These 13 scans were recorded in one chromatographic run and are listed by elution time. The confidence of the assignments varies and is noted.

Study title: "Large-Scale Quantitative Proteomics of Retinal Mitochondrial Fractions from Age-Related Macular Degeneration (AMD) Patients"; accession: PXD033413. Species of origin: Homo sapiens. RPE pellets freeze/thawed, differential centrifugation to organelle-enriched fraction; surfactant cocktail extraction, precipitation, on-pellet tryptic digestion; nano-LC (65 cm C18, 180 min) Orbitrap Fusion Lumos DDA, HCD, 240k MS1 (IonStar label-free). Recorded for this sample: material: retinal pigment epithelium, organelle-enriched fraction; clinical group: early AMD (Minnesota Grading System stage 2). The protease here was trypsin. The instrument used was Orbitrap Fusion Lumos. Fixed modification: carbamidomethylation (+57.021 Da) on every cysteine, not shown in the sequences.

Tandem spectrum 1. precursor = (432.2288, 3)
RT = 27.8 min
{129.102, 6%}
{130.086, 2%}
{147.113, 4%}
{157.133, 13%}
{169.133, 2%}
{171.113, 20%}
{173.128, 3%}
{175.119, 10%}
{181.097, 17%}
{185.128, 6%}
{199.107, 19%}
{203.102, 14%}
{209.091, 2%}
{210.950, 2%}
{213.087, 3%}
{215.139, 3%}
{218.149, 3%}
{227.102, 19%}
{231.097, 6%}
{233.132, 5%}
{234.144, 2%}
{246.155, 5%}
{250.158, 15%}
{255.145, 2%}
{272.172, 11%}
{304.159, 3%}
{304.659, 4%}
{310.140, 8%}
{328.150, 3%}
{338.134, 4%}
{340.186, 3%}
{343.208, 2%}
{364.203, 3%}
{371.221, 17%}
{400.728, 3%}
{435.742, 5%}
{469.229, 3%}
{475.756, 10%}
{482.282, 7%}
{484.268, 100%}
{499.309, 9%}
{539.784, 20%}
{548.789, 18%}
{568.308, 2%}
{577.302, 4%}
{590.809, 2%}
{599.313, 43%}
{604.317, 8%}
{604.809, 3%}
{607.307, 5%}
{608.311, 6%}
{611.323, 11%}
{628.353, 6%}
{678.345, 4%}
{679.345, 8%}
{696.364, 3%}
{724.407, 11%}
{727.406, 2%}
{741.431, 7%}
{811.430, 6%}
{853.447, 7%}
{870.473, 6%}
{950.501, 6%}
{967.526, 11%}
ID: PTEPEIEARPR [very strong]
Labelled peaks:
171.113: a2
175.119: y1
181.097: b2-18
199.107: b2
203.102: int. TE-28
209.091: int. EP-18
213.087: int. TE-18
227.102: int. EP
231.097: int. TE
250.158: y4(2+)
255.145: y2-17
272.172: y2
310.140: b3-18
328.150: b3
340.186: int. PEI
371.221: y6(2+)
435.742: y7(2+)
469.229: int. EPEI
475.756: y8-17(2+)
482.282: y4-17
484.268: y8(2+)
499.309: y4
539.784: y9-18(2+)
548.789: y9(2+)
599.313: y10(2+)
611.323: y5-17
628.353: y5
696.364: int. PEIEAR
724.407: y6-17
741.431: y6
853.447: y7-17
870.473: y7
950.501: y8-17
967.526: y8

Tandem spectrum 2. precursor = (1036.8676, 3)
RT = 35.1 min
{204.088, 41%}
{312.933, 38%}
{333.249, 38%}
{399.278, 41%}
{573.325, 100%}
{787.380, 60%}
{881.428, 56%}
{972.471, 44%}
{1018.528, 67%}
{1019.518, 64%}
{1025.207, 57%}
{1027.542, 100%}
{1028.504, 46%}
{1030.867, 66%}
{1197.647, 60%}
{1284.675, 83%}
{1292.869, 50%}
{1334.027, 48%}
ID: EKDLAVHQTGHNSGVIHSGIYYKPESLK at M+1 [weak]
Labelled peaks:
573.325: y5
787.380: b15(2+)
1027.542: y8
1030.867: precursor-17(3+)
1197.647: y10
1284.675: y11

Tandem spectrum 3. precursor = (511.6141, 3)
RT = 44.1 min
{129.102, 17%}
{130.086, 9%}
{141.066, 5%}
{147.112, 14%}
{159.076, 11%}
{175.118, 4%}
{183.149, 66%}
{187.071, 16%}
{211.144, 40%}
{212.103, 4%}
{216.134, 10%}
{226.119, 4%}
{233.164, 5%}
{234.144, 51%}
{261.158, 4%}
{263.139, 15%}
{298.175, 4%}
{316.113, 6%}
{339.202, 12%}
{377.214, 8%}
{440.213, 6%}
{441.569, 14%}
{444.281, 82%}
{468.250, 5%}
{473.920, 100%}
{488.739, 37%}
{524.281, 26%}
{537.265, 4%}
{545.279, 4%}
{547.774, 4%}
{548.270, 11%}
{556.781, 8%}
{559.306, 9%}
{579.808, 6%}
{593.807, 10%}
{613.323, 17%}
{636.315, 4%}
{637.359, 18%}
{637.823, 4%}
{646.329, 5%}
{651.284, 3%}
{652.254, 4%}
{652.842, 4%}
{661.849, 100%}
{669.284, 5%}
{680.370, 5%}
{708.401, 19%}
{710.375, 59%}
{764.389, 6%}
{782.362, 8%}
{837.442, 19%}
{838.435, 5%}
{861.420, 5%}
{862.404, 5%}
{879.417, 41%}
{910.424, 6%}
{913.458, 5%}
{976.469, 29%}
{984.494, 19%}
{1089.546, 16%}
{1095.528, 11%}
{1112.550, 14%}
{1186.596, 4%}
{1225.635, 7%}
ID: IPPLQAD[Dehydrated]KEDPISK [moderate]; alternatively IPPLQADKE[Dehydrated]DPISK [very weak]
These differ only in where the modification sits.
Labelled peaks, taking the likeliest candidate:
129.102: y1-18
130.086: y1-17
147.112: y1
183.149: a2
211.144: b2
216.134: y2-18
226.119: int. D[Dehydrated]K
234.144: y2
298.175: int. PIS
339.202: int. PLQ
441.569: y12(3+)
444.281: y4
473.920: y13(3+)
545.279: b10(2+)
547.774: y10-18(2+)
548.270: y10-17(2+)
556.781: y10(2+)
559.306: y5
593.807: b11(2+)
613.323: y11(2+)
652.842: y12-18(2+)
661.849: y12(2+)
710.375: y13(2+)
913.458: y8
984.494: y9
1089.546: b10
1095.528: y10-17
1112.550: y10
1186.596: b11
1225.635: y11

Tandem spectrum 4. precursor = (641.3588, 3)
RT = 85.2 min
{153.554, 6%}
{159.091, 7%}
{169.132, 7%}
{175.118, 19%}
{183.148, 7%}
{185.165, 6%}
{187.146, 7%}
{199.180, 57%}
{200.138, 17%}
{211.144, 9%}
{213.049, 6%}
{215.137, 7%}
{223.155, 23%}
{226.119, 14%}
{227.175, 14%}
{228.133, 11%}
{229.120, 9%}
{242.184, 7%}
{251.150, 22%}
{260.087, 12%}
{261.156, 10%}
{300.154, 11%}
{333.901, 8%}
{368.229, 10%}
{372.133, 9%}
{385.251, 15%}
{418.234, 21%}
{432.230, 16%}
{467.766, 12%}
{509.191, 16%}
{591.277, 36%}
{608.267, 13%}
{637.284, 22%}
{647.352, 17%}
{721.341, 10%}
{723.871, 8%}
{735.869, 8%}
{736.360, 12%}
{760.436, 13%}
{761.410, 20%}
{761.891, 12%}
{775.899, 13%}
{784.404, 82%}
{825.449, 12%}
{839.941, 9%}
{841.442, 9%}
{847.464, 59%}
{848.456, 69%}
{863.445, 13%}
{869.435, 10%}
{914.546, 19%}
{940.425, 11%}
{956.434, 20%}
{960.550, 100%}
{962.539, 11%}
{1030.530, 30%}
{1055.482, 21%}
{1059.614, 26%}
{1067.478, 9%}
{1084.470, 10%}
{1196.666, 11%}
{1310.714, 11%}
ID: IIKPCNHVLSLS[Formyl]FPIR [strong]
Labelled peaks:
169.132: b3-18(2+)
175.118: y1
183.148: int. PI-28
199.180: a2
211.144: int. PI
227.175: b2
242.184: int. IK
368.229: y3-17
372.133: int. PCN
385.251: y3
432.230: b7(2+)
509.191: int. PCNH
647.352: y5
721.341: int. PCNHVL
735.869: y12(2+)
760.436: y6
775.899: y13-17(2+)
784.404: y13(2+)
839.941: y14-17(2+)
847.464: y7
848.456: y14(2+)
863.445: b7
960.550: y8
962.539: b8
1059.614: y9
1196.666: y10
1310.714: y11

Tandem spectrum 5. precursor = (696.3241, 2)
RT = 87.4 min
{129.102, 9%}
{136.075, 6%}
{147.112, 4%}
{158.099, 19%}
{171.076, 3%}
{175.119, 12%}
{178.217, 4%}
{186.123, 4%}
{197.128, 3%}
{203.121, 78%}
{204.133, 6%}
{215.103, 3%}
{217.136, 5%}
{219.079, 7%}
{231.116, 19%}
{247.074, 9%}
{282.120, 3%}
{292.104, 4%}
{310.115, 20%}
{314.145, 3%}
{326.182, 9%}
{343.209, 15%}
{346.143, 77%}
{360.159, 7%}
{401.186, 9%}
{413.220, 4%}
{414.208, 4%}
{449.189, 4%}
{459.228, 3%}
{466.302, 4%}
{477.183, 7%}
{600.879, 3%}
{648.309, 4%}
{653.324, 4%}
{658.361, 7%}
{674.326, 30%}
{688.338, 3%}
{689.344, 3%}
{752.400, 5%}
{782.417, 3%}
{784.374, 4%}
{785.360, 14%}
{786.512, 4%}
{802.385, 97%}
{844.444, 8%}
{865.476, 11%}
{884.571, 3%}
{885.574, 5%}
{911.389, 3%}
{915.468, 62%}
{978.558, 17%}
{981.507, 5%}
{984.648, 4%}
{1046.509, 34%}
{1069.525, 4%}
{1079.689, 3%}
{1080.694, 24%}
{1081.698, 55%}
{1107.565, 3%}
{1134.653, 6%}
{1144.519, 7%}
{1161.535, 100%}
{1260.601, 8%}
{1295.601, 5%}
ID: MVDMLQD[Dehydrated]SFPAR [moderate]; alternatively MVDMLQDS[Dehydrated]FPAR [very weak]
These differ only in where the modification sits.
Labelled peaks, taking the likeliest candidate:
175.119: y1
203.121: a2
215.103: int. VD
219.079: int. DM-28
231.116: b2
247.074: int. DM
326.182: y3-17
343.209: y3
346.143: b3
360.159: int. DML
449.189: a4
459.228: int. VDML
477.183: b4
674.326: y6
784.374: y7-18
785.360: y7-17
802.385: y7
915.468: y8
1046.509: y9
1144.519: y10-17
1161.535: y10
1260.601: y11

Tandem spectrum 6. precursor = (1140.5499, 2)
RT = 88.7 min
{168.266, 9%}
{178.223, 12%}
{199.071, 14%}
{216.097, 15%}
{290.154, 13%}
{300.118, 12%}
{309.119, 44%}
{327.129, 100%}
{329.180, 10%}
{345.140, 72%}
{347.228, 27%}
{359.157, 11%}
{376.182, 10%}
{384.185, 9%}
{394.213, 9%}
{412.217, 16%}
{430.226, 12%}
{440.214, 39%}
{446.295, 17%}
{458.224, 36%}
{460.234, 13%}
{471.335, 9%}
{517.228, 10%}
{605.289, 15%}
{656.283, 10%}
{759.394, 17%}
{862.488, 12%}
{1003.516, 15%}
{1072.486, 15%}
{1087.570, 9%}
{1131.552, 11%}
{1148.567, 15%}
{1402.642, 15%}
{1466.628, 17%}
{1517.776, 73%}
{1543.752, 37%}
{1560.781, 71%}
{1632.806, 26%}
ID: ESQLFDPSDLQDTSN[Deamidated]RVTVK [moderate]; alternatively ESQLFDPSDLQ[Deamidated]DTSNRVTVK [very weak]
Labelled peaks, taking the likeliest candidate:
199.071: b2-18
216.097: int. SQ
300.118: int. DPS
327.129: b3-18
329.180: int. SQL
345.140: b3
347.228: y3
430.226: a4
440.214: b4-18
446.295: y4
458.224: b4
605.289: b5
656.283: int. PSDLQD
1131.552: precursor-18(2+)
1543.752: y14-17
1560.781: y14

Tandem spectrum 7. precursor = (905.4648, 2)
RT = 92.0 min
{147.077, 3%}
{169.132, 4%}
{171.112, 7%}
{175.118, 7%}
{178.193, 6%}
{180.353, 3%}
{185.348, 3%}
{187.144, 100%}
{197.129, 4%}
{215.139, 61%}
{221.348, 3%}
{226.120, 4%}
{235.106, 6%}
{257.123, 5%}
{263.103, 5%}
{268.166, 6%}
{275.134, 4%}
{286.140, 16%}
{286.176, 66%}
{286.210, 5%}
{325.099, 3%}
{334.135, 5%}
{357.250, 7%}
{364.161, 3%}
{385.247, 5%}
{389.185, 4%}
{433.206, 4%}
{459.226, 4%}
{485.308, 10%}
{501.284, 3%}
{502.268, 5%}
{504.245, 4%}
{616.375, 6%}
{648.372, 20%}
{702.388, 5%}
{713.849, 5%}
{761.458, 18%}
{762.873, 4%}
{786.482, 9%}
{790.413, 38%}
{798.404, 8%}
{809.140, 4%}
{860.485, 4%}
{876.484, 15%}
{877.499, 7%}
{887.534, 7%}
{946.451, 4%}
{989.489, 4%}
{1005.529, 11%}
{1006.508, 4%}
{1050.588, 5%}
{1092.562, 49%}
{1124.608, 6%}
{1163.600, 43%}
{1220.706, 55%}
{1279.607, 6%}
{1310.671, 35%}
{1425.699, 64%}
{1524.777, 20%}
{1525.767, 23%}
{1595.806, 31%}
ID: TIAVDFASEDIYD[Dehydrated]KIK [moderate]
Labelled peaks:
171.112: int. AV
187.144: a2
197.129: b2-18
215.139: b2
226.120: int. D[Dehydrated]K
235.106: int. DF-28
263.103: int. DF
268.166: b3-18
286.140: int. AVD
286.176: b3
357.250: a4
385.247: b4
389.185: int. YD[Dehydrated]K
485.308: y4
502.268: int. IYD[Dehydrated]K
648.372: y5
761.458: y6
762.873: y13(2+)
798.404: y14(2+)
876.484: y7
1005.529: y8
1092.562: y9
1163.600: y10
1310.671: y11
1425.699: y12
1524.777: y13
1595.806: y14

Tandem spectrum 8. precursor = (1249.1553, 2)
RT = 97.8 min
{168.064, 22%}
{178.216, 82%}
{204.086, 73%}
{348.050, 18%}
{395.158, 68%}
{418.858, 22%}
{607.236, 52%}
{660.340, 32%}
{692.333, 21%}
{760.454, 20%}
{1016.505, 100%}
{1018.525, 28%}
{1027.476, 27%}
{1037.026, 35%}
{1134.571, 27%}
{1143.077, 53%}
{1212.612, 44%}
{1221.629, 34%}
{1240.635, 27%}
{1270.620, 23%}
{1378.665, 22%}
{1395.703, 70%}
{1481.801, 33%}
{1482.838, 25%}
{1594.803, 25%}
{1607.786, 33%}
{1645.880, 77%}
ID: no peptide assigned

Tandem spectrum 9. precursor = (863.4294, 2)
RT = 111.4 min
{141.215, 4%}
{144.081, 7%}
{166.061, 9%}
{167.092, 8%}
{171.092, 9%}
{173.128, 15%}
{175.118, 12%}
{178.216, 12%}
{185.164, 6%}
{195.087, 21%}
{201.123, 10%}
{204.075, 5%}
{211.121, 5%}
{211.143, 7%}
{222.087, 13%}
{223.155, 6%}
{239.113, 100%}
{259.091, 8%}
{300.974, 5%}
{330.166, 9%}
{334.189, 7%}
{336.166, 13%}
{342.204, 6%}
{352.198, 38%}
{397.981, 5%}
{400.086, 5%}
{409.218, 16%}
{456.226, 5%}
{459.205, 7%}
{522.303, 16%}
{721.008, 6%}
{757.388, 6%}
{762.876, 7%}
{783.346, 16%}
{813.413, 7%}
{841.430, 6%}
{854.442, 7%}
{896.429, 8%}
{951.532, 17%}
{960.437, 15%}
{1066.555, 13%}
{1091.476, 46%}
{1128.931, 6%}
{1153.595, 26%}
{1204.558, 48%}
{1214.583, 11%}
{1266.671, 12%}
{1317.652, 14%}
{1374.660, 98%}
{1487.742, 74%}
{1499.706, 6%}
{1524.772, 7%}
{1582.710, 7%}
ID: THLGLIMD[Dehydrated]GWNSMIR [moderate]; alternatively THLGLIMDGWNS[Dehydrated]MIR [very weak]
These differ only in where the modification sits.
Labelled peaks, taking the likeliest candidate:
175.118: y1
211.121: a2
239.113: b2
334.189: b3-18
352.198: b3
409.218: b4
522.303: b5
960.437: y8
1091.476: y9
1204.558: y10
1317.652: y11
1374.660: y12
1487.742: y13

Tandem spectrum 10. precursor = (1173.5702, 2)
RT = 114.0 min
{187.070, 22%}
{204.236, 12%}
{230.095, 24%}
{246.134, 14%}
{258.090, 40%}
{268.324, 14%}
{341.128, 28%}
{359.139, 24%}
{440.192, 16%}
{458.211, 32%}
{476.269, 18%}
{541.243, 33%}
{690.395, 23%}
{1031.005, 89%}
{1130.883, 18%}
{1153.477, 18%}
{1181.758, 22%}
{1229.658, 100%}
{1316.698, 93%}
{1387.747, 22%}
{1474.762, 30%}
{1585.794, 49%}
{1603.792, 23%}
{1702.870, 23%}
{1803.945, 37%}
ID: GEVPCTVT[Formyl]SASPLEEATLSELK [strong]
Labelled peaks:
187.070: b2
230.095: int. PC-28
258.090: int. PC
341.128: int. PCT-18
359.139: int. PCT
476.269: y4
690.395: y6
1031.005: y19(2+)
1229.658: y11
1316.698: y12
1387.747: y13
1474.762: y14
1585.794: y15-18
1603.792: y15
1702.870: y16
1803.945: y17

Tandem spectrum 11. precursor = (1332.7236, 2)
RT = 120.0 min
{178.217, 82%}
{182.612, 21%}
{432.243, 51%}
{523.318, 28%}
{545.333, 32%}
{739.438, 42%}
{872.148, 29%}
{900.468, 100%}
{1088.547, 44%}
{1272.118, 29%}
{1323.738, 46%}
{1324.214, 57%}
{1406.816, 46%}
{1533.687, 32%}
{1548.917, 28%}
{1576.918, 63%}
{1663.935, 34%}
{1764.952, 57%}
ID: VIQELRPTLNELGISTPEELGLDK [strong]
Labelled peaks:
432.243: y4
545.333: y5
739.438: b6
900.468: y8
1088.547: y10
1323.738: precursor-18(2+)
1324.214: precursor-17(2+)
1406.816: b12
1548.917: a14
1576.918: b14
1663.935: b15
1764.952: b16

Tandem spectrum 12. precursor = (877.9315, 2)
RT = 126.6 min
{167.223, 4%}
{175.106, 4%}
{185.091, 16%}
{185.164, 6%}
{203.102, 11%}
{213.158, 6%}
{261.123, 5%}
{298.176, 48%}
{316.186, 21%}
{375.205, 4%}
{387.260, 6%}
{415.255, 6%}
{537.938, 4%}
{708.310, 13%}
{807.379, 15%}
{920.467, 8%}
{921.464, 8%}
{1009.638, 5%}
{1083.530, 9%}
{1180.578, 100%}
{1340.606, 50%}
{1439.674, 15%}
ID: TTLVCPYLVD[Dehydrated]TGMFR [weak]; alternatively TTLVCPYLVDT[Dehydrated]GMFR [very weak]
These differ only in where the modification sits.
Labelled peaks, taking the likeliest candidate:
175.106: a2
185.091: b2-18
185.164: int. LV-28
203.102: b2
213.158: int. LV
261.123: int. PY
298.176: b3-18
316.186: b3
387.260: a4
415.255: b4
708.310: y6
807.379: y7
920.467: y8
921.464: y8 13C
1083.530: y9
1180.578: y10
1340.606: y11
1439.674: y12

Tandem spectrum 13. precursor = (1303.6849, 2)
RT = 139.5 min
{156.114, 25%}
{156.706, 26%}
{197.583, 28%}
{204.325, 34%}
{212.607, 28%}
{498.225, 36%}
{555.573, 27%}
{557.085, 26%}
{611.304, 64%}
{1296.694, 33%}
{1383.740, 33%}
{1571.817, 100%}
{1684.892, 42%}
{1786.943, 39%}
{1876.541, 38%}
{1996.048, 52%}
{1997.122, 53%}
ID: IPADVDPLTITSSLSSD[Dehydrated]GVLTVNGPR [very weak]; alternatively IPADVDPLTITSSLSSDGVLT[Dehydrated]VNGPR [very weak]; alternatively IPADVDPLTITSSLS[Dehydrated]SDGVLTVNGPR [very weak]; alternatively IPADVDPLTITSSLSS[Dehydrated]DGVLTVNGPR [very weak]
These differ only in where the modification sits.
Labelled peaks, taking the likeliest candidate:
498.225: int. PADVD
611.304: b6
1296.694: y13
1383.740: y14
1571.817: y16
1684.892: y17
1996.048: y20